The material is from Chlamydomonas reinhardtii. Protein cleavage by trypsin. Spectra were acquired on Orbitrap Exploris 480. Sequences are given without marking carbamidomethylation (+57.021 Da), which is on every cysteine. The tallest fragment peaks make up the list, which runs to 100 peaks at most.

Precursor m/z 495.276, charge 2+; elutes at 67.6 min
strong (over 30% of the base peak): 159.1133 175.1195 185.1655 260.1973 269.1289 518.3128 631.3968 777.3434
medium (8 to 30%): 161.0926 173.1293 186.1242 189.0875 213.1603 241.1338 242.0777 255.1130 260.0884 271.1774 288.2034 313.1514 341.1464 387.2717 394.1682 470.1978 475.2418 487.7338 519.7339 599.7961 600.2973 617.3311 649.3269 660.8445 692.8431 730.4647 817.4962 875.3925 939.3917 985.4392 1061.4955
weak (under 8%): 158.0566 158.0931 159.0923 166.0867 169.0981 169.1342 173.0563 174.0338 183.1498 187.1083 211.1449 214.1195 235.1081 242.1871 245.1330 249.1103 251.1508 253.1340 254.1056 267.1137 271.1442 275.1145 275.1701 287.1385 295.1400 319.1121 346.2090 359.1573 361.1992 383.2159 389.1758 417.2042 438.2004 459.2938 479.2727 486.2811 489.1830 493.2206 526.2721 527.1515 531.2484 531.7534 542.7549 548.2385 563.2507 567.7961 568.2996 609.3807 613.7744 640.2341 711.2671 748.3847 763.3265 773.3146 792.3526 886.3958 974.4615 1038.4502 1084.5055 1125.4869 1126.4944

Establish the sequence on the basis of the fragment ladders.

The precursor's neutral mass is 988.537 Da, given m/z 495.276 and charge 2+.

The y ions, taken from the C-terminus, build up from water plus a proton (19.018):
y1 175.1195: +156.1017 = R
y2 288.2034: +113.0839 = L/I
y3 387.2717: +99.0683 = V
y4 518.3128: +131.0411 = M
y5 631.3968: +113.0840 = L/I
y6 730.4647: +99.0679 = V
y7 817.4962: +87.0315 = S
Going from the last y ion to the whole peptide (MH+): 172.05 = tentatively D + G, order unknown

Reading the b ions from the N-terminus, with a proton (1.007) as the start:
b2 173.0563: +172.0490 = tentatively D + G, order unknown
b3 260.0884: +87.0321 = S
b4 359.1573: +99.0689 = V

Partial sequence: (172.0490 Da)SVLMVLR. L is written for L/I.

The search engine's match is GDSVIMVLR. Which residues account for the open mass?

GD weighs 172.048, for the gap of 172.0490.
Its calculated mass is 988.538 Da, and the precursor gives 988.537.

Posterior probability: 99%
Interpreted peaks:
ion	m/z
y1-NH3	158.0931
b2	173.0563
y1	175.1195
b3-H2O	242.0777
b3	260.0884
y2-NH3	271.1774
y2	288.2034
b4-H2O	341.1464
b4	359.1573
y3	387.2717
y4	518.3128
y5	631.3968
y6	730.4647
y7	817.4962